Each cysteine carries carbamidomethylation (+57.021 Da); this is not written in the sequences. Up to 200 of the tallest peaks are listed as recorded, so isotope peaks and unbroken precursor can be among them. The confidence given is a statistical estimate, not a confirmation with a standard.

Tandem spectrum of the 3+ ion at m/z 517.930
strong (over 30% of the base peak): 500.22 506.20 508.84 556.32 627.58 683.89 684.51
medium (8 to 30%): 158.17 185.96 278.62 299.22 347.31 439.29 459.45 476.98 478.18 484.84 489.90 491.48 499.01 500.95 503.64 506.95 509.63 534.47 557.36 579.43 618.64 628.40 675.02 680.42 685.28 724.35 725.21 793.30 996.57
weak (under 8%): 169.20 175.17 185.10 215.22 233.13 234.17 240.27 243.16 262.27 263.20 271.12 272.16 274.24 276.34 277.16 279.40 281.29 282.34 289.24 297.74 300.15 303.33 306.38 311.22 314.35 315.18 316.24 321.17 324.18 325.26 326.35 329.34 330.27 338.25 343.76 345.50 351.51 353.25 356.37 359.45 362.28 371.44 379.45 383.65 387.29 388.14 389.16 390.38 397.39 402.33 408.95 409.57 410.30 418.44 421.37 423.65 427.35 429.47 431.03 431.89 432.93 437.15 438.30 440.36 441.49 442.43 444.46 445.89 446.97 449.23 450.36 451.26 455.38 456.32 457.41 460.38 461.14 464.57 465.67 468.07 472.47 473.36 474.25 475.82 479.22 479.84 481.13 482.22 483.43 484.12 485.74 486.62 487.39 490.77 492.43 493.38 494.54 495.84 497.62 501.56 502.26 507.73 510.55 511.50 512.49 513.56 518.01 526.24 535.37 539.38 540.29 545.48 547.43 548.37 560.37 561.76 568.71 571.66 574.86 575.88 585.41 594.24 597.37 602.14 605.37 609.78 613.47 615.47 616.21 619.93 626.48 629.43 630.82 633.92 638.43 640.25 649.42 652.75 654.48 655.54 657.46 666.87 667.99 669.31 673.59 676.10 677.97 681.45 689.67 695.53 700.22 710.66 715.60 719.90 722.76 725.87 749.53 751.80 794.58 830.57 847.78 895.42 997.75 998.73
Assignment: NALWHTGDTPGQVR
How sure: 0.99
Also possible: nothing close
Modifications: none
Calculated monoisotopic mass: 1550.7590 Da
Bonds covered: 9 of 13
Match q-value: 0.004
Peaks accounted for: 158.17 = a2 or y1-NH3; 175.17 = y1; 185.96 = b2; 274.24 = y2; 278.62 = y5++; 299.22 = b3; 402.33 = y3; 439.29 = b8-H2O++; 459.45 = y4; 489.90 = b9-H2O++; 499.01 = b9++; 534.47 = y10++; 556.32 = y5; 557.36 = y5 isotope; 627.58 = y11++; 657.46 = y6; 675.02 = y12-H2O++; 680.42 = b13-H2O++; 683.89 = y12++; 895.42 = b8; 996.57 = b9; 997.75 = b9 isotope

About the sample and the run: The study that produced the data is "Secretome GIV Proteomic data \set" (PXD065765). Three biological replicates of infected-cell supernatant were analysed; no uninfected control runs are included. Sample conditions: organism: Grouper iridovirus; grouper (host cells); strain: grouper kidney (GK) cell line; material: culture supernatant (secretome); treatment: Grouper iridovirus infection; dose: MOI 0.1; time: 24 hours post infection; extract: 0.1 µm filtered, 3 kDa concentrated supernatant proteins. enzyme=trypsin. MS instrument: LTQ Orbitrap Velos | fragmentation: CID. Fragment tolerance: 0.5 m/z.